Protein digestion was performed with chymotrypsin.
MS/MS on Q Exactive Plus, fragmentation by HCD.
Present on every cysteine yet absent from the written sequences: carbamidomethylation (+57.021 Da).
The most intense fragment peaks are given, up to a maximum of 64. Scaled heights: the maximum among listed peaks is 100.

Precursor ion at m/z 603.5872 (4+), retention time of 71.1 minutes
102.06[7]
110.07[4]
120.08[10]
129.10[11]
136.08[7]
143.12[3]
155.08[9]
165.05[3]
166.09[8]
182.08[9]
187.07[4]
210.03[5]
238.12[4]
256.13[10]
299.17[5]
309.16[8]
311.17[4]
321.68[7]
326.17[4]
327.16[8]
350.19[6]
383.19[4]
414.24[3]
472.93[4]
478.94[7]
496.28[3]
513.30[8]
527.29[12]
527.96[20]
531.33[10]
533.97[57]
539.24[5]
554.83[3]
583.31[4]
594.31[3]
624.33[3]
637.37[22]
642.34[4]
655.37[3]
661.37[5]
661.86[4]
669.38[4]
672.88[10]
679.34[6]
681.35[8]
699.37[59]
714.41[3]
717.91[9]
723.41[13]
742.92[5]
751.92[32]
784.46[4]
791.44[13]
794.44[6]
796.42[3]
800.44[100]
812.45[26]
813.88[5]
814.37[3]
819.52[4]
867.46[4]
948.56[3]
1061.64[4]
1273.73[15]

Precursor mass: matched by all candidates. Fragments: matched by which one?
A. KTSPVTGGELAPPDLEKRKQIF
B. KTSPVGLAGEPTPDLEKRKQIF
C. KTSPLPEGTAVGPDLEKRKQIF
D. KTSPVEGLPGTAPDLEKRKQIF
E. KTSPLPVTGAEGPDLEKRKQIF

D - KTSPVEGLPGTAPDLEKRKQIF. Matched b and y ions: 9 for A, 9 for B, 8 for C, 19 for D and 9 for E.

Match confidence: 0.99
Fragment assignments: y1 (166.09), y6 (819.52), y7 (948.56), y8 (1061.64), y8++ (531.33), y10 (1273.73), y10++ (637.37), y11++ (672.88), y12++ (723.41), y13++ (751.92), y14++ (800.44), y14+++ (533.97), b4 (414.24), b5 (513.30), b6 (642.34), b6++ (321.68), b7 (699.37), b7++ (350.19), b8 (812.45), y12-H2O++ (714.41), y13-H2O++ (742.92), y14-H2O++ (791.44), b3-H2O (299.17), b5-NH3 (496.28), b6-H2O (624.33), b7-H2O (681.35), b8-H2O (794.44), a8 (784.46), PG internal (155.08), EG internal (187.07), PGT-H2O internal (238.12), PGT internal (256.13), PVE internal (326.17), PGTA internal (327.16), PVEG internal (383.19), PGTAPD internal (539.24), PDLEK internal (583.31), E immonium (102.06), F immonium (120.08)